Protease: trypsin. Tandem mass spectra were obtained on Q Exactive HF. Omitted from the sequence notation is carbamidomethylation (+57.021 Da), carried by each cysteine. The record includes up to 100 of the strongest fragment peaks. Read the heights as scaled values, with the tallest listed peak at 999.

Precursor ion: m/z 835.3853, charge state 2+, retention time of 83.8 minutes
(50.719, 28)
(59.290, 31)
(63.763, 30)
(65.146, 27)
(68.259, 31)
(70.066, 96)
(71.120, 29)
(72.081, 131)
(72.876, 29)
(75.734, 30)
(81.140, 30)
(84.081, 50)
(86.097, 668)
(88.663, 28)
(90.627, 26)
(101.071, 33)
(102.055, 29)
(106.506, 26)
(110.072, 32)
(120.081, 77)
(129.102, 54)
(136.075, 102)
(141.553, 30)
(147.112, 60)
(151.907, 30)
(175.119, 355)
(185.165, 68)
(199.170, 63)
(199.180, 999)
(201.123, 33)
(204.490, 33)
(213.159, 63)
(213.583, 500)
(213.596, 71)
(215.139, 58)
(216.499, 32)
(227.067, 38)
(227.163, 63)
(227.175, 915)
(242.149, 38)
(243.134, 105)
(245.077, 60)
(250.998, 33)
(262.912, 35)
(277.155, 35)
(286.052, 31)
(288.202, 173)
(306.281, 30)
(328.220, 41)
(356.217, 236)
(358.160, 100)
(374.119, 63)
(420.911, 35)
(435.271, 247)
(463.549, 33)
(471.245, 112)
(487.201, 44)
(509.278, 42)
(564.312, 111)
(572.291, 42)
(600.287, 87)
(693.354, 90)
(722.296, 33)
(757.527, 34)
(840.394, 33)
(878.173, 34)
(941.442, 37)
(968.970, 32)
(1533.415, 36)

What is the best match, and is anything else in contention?
LLEDEETM[Oxidation]EEFLR - confident

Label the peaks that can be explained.
86.097: imm(L/I)
102.055: imm(E)
120.081: imm(F)
175.119: y1
199.180: a2
215.139: internal LE-CO
227.067: internal ED-H2O
227.175: b2
243.134: internal LE
245.077: internal ED
288.202: y2
328.220: a3
356.217: b3
358.160: internal LED
374.119: internal EDE
435.271: y3
471.245: b4
487.201: internal LEDE
564.312: y4
572.291: a5
600.287: b5
693.354: y5
722.296: y11^2+
840.394: y6
941.442: y7

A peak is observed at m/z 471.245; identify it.
m/z 471.245 is identified as b4, representing the first 4 residues (LLED), charge 1+.

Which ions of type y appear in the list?
y1, y2, y3, y4, y5, y6, y7 and y11.

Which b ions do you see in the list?
b2, b3, b4 and b5.

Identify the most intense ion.
Peak m/z 199.180 -> a2: the first 2 residues (LL), charge 1+, minus CO.